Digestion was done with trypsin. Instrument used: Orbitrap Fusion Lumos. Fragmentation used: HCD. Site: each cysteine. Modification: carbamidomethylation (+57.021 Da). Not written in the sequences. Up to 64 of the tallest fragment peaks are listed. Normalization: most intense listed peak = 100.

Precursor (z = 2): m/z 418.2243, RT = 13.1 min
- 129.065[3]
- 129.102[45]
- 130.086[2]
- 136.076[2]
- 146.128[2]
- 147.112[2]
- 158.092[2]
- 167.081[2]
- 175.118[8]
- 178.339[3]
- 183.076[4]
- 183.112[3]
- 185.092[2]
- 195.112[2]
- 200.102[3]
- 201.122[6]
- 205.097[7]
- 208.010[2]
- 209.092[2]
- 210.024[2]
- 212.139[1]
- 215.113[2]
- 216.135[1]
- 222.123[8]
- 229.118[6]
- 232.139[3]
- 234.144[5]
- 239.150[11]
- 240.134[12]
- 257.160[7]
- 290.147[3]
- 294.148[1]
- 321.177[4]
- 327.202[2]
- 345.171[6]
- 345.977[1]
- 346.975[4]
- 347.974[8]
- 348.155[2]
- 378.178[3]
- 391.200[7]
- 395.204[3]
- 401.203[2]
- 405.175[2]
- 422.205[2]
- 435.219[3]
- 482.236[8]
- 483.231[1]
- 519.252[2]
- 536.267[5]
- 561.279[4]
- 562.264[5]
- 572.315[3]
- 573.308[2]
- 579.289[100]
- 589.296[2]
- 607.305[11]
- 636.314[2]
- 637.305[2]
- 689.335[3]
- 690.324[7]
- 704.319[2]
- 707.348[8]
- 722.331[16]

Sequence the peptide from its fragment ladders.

The precursor at m/z 418.2243, charge 2+, has a neutral mass of 834.434 Da.

y ions in order from the C-terminus, measured from water plus a proton (19.018):
y1 175.118: +156.100 = R
y2 232.139: +57.021 = G
y3 395.204: +163.065 = Y
y4 482.236: +87.032 = S
y5 579.289: +97.053 = P
y6 707.348: +128.059 = Q
Last y ion to whole peptide (MH+): 128.09 = K

The peptide assignment is KQPSYGR, for which the calculated mass is 834.435 Da.

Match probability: 99%
Fragment assignments: imm(Y) = 136.076 | y1-17 = 158.092 | int PS-18 = 167.081 | y1 = 175.118 | int PS = 185.092 | y2-17 = 215.113 | y2 = 232.139 | b2-18 = 239.150 | b2-17 = 240.134 | b2 = 257.160 | y5^2 = 290.147 | b5-17^2 = 294.148 | y6-18^2 = 345.171 | int PSY = 348.155 | y3-17 = 378.178 | y3 = 395.204 | int PSYG = 405.175 | y4 = 482.236 | y5-18 = 561.279 | y5-17 = 562.264 | y5 = 579.289 | y6-18 = 689.335 | y6-17 = 690.324 | y6 = 707.348